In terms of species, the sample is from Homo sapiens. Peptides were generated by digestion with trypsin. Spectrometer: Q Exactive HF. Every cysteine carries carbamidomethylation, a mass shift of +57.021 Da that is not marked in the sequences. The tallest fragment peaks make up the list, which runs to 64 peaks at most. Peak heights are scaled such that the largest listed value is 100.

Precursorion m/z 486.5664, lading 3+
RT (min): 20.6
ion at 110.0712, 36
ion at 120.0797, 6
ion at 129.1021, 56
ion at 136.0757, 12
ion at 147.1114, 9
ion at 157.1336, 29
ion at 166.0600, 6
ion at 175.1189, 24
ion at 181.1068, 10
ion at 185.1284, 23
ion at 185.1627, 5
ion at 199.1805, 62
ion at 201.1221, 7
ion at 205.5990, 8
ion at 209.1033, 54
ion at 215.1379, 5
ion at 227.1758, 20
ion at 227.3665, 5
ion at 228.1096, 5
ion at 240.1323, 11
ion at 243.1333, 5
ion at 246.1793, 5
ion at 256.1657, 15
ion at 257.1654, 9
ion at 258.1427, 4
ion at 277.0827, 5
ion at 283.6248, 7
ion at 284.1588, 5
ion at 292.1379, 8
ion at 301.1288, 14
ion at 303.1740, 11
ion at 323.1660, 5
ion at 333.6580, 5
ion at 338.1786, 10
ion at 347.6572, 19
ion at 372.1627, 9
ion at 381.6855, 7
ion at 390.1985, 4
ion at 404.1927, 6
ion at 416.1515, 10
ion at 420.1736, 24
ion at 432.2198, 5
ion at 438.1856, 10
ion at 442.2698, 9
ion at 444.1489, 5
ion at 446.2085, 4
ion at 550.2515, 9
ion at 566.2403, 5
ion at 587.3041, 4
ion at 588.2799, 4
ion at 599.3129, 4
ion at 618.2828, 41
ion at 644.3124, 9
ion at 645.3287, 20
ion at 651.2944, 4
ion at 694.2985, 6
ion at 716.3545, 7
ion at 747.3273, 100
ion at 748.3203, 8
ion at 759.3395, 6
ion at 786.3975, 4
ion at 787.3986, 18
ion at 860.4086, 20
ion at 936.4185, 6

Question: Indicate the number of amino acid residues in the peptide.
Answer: 11 residues.

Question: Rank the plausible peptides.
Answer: HYHQQIEM[Oxidation]EKV, probability 0.99

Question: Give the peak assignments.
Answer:
| m/z | ion |
|---|---|
| 246.1793 | y2 |
| 651.2944 | y5 |
| 301.1288 | b2 |
| 438.1856 | b3 |
| 566.2403 | b4 |
| 283.6248 | b4++ |
| 694.2985 | b5 |
| 347.6572 | b5++ |
| 404.1927 | b6++ |
| 936.4185 | b7 |
| 420.1736 | b3-H2O |
| 110.0712 | Imm-H |
| 136.0757 | Imm-Y |

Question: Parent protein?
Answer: Sushi domain-containing protein 5 (SUSD5, O60279), residues 619 to 629.

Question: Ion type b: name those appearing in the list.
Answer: b2, b3, b4, b5, b6 and b7.

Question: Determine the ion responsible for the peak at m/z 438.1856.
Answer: Peak at m/z 438.1856, assigned b3: the first 3 residues (HYH), charge 1+.

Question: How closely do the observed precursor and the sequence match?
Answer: +0.3 ppm, based on a calculated m/z of 486.5662.